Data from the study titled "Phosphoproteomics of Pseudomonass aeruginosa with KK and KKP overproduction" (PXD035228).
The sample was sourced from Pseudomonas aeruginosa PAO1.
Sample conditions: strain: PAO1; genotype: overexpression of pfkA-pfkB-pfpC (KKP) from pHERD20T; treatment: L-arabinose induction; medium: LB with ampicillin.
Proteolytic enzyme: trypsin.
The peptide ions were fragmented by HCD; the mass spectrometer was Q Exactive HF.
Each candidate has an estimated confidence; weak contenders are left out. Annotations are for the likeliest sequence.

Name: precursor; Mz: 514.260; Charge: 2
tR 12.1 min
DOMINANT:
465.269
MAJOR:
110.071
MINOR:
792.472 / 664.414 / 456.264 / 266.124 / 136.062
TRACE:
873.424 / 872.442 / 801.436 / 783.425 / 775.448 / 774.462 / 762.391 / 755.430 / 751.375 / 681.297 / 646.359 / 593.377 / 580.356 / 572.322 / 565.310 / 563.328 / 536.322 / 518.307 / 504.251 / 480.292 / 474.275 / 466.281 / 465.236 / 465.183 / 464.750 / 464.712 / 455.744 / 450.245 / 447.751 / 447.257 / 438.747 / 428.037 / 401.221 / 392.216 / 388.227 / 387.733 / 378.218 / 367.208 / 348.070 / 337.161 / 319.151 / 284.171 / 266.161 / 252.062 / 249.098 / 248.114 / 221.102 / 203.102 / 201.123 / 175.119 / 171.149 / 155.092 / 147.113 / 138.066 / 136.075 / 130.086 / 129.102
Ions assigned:
mz,ion
147.113,y(1) +K
284.171,y(2) +H
465.183,y(3) +T(+79.97)
762.391,y(6) +ALI
266.124,b(2) +HQ
337.161,b(3) +A
450.245,b(4) +L
563.328,b(5) +I
129.102,y(1)-H2O
130.086,y(1)-NH3
266.161,y(2)-H2O
367.208,y(3)-H3PO4
480.292,y(4)-H3PO4
593.377,y(5)-H3PO4
664.414,y(6)-H3PO4
792.472,y(7)-H3PO4
872.442,y(7)-H2O
873.424,y(7)-NH3
248.114,b(2)-H2O
249.098,b(2)-NH3
319.151,b(3)-H2O
783.425,b(7)-H3PO4
392.216,b(7)-H3PO4++
465.269,prec-H3PO4++
110.071,Imm-H
Top candidate: HQALIT(+79.97)HK (99%)
Modified residues: phosphorylation on T6
Molecular formula: C42H71N14O14P
Theoretical neutral mass: 1026.5012 Da
Share of listed intensity explained: 65%
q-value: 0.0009
Stretches of unproven order: H1-Q2